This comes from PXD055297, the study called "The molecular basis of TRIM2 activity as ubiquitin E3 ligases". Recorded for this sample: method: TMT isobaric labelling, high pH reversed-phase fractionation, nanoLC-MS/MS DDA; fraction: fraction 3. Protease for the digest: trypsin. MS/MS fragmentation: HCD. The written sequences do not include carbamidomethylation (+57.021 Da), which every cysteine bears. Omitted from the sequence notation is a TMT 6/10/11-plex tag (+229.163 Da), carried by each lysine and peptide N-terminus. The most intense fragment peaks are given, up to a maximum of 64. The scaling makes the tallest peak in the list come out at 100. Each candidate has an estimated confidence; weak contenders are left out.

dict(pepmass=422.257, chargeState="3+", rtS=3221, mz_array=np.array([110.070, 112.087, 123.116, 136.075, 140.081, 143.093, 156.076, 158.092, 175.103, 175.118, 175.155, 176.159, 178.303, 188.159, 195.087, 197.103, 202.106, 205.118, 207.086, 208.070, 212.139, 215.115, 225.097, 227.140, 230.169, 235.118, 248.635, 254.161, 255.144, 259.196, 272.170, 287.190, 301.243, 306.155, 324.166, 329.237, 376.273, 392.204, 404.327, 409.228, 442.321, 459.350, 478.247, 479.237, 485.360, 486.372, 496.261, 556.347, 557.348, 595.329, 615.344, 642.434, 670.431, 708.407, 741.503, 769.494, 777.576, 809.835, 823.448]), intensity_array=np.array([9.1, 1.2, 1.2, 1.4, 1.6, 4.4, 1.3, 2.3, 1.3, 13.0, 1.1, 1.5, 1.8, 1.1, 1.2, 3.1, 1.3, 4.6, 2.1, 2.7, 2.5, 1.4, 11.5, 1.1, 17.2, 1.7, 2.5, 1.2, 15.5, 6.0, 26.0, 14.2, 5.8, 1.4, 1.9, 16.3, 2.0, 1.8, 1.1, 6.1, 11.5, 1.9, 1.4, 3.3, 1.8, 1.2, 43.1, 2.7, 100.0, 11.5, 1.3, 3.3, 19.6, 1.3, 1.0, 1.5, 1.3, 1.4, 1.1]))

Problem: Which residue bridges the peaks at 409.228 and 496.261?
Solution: A gap of 87.033 fits serine (S), residue mass 87.032.

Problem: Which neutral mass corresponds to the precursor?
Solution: Result 1263.749 Da; calc: (m/z − 1.00728) × 3.

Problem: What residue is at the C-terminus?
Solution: Arginine, written R.

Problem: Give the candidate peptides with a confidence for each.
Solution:
* VLDLVSHPR, 99%

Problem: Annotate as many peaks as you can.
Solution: 110.070 is immonium H, 112.087 is immonium R-NH3, 158.092 is y1-NH3, 175.118 is y1, 197.103 is internal-SH-CO, 205.118 is y3 2+, 207.086 is internal-SH-H2O, 225.097 is internal-SH, 230.169 is intact tag, 235.118 is internal-HP, 248.635 is y4 2+, 254.161 is y2-H2O, 255.144 is y2-NH3, 272.170 is y2, 301.243 is a1, 306.155 is internal-VSH-H2O, 324.166 is internal-VSH, 329.237 is b1, 392.204 is y3-NH3, 409.228 is y3, 442.321 is b2, 478.247 is y4-H2O, 479.237 is y4-NH3, 496.261 is y4, 557.348 is b3, 595.329 is y5, 642.434 is a4, 670.431 is b4, 708.407 is y6, 741.503 is a5, 769.494 is b5

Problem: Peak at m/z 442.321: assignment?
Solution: The signal at m/z 442.321 corresponds to b2, namely the first 2 residues (VL), charge 1+.